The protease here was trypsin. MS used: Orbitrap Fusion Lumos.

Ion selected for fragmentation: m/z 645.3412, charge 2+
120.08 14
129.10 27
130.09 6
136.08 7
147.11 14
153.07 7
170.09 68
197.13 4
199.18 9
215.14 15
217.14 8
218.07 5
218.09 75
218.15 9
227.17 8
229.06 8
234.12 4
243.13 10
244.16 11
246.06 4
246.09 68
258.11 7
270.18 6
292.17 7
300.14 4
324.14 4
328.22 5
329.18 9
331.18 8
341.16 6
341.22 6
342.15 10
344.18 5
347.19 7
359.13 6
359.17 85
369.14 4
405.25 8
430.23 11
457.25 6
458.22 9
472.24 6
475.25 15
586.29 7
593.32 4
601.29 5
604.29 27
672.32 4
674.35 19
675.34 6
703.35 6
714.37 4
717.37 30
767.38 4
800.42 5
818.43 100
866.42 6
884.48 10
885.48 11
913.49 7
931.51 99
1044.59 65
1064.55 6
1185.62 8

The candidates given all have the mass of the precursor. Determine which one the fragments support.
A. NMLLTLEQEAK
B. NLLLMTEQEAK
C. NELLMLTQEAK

Final answer: A, NMLLTLEQEAK. Matched b and y ions: 11 for A, 6 for B and 4 for C.

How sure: 0.99
Ions assigned: 129.10 (y1-18) | 130.09 (y1-17) | 147.11 (y1) | 197.13 (internal-LT-18) | 199.18 (internal-LL-28) | 215.14 (internal-LT) | 218.09 (a2) | 218.15 (y2) | 227.17 (internal-LL) | 229.06 (b2-17) | 243.13 (internal-LE) | 246.09 (b2) | 258.11 (internal-EQ) | 328.22 (internal-LLT) | 329.18 (y3-18) | 331.18 (a3) | 341.16 (b3-18) | 342.15 (b3-17) | 344.18 (internal-TLE) | 347.19 (y3) | 359.17 (b3) | 457.25 (y8-18^2+) | 458.22 (y4-17) | 472.24 (internal-TLEQ) | 475.25 (y4) | 586.29 (y5-18) | 604.29 (y5) | 717.37 (y6) | 800.42 (y7-18) | 818.43 (y7) | 913.49 (y8-18) | 931.51 (y8) | 1044.59 (y9)